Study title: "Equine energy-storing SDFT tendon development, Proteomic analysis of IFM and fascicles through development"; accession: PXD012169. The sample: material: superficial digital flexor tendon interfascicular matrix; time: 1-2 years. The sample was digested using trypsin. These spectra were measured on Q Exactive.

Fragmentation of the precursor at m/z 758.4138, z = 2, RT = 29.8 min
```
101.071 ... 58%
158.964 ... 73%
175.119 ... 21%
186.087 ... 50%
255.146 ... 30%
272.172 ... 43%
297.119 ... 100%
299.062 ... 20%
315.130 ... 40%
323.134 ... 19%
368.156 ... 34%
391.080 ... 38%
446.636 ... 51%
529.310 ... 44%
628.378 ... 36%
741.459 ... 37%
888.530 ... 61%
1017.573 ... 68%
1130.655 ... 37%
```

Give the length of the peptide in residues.
Number of residues: 14.

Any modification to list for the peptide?
No modification to report.

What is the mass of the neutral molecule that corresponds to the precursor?
1514.813 Da, where the mass equals 2 times (m/z − 1.00728).

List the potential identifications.
EGQALEFLVASVPR (99%)

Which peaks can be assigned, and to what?
101.071 [Imm-Q] | 175.119 [y1] | 186.087 [internal GQ] | 255.146 [y2-NH3] | 272.172 [y2] | 297.119 [b3-H2O] | 315.130 [b3] | 368.156 [b4-H2O] | 529.310 [y5] | 628.378 [y6] | 741.459 [y7] | 888.530 [y8] | 1017.573 [y9] | 1130.655 [y10]

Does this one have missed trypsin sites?
No site was missed.